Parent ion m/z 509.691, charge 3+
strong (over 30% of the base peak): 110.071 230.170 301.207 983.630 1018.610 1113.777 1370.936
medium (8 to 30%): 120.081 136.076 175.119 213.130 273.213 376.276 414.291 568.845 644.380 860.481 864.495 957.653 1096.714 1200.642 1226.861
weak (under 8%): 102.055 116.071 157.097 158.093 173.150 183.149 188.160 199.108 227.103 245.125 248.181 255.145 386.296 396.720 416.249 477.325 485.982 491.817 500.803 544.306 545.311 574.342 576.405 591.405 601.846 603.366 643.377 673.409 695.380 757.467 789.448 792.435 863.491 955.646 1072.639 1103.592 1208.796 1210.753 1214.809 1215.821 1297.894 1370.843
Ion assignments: none
Best match: unidentified
Observed mass: 1526.051 Da

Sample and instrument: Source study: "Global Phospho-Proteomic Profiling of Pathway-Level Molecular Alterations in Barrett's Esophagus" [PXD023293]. Sample origin: Homo sapiens. The sample: material: esophageal biopsy; multiplexed: Barrett's esophagus, paired adjacent normal and non-Barrett's control biopsies. Peptides were produced with trypsin as the protease. Instrument: Q Exactive HF-X. Processing: isotope clusters collapsed and converted to charge 1; other peaks left as measured.